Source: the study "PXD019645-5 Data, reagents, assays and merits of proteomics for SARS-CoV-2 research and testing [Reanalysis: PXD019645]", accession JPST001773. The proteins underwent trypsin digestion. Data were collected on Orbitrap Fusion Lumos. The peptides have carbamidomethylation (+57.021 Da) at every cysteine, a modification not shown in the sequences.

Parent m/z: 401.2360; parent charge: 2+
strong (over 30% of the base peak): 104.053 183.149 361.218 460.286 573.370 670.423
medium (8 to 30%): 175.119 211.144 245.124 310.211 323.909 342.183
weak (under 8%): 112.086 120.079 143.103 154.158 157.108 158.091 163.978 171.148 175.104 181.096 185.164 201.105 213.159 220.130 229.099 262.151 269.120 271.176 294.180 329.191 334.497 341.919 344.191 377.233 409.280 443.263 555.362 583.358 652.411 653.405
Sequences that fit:
1. MPLVVSR - almost certain
Formula: C35H64N10O9S; Theoretical neutral mass: 800.4578 Da; Mass error: -0.5 ppm; Explained intensity: 90%; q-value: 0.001; Observed mass: 800.457 Da
Matched peaks: 175.119 -> y1; 262.151 -> y2; 361.218 -> y3; 460.286 -> y4; 573.370 -> y5; 670.423 -> y6; 229.099 -> b2; 342.183 -> b3; 157.108 -> y1-H2O; 158.091 -> y1-NH3; 245.124 -> y2-NH3; 344.191 -> y3-NH3; 443.263 -> y4-NH3; 555.362 -> y5-H2O; 652.411 -> y6-H2O; 201.105 -> a2; 183.149 -> int. PL-CO; 185.164 -> int. LV-CO; 211.144 -> int. PL; 213.159 -> int. LV; 310.211 -> int. PLV; 409.280 -> int. PLVV; 104.053 -> imm M; 112.086 -> imm R-NH3